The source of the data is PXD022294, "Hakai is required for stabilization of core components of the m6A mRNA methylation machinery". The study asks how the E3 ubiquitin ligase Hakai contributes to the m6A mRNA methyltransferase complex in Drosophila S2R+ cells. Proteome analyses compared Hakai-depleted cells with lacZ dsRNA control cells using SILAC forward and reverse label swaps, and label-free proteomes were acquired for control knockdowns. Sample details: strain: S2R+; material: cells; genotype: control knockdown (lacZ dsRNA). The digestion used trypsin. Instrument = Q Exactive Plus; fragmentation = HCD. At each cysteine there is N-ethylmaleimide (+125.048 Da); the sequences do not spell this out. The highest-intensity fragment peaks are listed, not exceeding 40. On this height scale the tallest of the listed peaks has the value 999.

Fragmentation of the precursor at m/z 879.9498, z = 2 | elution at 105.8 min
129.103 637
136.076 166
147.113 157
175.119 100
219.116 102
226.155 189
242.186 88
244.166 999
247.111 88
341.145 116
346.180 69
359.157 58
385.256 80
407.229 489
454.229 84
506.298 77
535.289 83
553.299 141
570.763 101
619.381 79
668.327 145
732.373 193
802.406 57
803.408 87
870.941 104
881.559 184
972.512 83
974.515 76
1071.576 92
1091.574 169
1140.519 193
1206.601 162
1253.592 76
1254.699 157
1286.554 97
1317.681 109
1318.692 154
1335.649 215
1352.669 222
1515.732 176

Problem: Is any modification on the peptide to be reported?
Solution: Yes, modified as follows: cyclisation to pyroglutamate on the N-terminus.

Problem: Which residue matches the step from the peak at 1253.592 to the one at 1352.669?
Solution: The peaks are 99.077 apart, matching valine (V) with residue mass 99.068.

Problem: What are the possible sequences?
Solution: (-17.03)-QAIKEDSQQEIVYPK
Confidence: 0.99

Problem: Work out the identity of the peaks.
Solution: 129.103 = y1-H2O, 136.076 = imm. Y, 147.113 = y1, 226.155 = y2-H2O, 242.186 = int IK, 244.166 = y2, 407.229 = y3, 506.298 = y4, 535.289 = b5-H2O, 553.299 = b5, 570.763 = b10 2+, 619.381 = y5, 668.327 = b6, 732.373 = y12 2+, 870.941 = p-H2O 2+, 1091.574 = y9, 1140.519 = b10, 1206.601 = y10, 1253.592 = b11, 1335.649 = y11, 1352.669 = b12, 1515.732 = b13